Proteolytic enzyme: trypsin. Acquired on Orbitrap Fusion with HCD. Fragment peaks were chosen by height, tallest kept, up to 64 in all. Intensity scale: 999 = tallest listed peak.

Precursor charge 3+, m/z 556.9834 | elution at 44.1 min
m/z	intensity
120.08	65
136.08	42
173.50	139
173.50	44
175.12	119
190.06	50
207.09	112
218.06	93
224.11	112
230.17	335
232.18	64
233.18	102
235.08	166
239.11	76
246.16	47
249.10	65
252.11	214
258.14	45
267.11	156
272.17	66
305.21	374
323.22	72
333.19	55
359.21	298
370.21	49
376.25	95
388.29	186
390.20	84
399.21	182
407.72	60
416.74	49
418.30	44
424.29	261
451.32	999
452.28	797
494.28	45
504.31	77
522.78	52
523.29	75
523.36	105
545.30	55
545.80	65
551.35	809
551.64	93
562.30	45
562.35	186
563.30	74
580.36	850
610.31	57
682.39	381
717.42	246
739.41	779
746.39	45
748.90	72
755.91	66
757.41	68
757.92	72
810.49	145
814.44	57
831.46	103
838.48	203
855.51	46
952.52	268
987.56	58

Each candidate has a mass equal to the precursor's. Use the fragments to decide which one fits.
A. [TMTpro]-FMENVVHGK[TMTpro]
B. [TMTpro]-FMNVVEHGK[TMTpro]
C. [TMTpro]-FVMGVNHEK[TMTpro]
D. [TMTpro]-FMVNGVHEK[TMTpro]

Option: C; peptide: [TMTpro]-FVMGVNHEK[TMTpro].

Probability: 99%
Fragment annotation:
y(1) 451.32
y(2) 580.36
b(2) 551.35
b(1) 452.28
b(4) 739.41
b(3) 682.39
intact tag 305.21
y(3)++ 359.21
b(6) 952.52
a(1) 424.29
y(3) 717.42
NH internal 252.11
b(5) 838.48
y(2)-H2O 562.35
HE internal 267.11
a(5) 810.49
NH-CO internal 224.11
a(2) 523.36
y(4) 831.46
HE-CO internal 239.11
imm(F) 120.08
b(7)++ isotope 545.80
HE-H2O internal 249.10
y(4)-NH3++ 407.72
y(6) 987.56
y(4)-NH3 814.44
b(7)++ 545.30
y(6)++ 494.28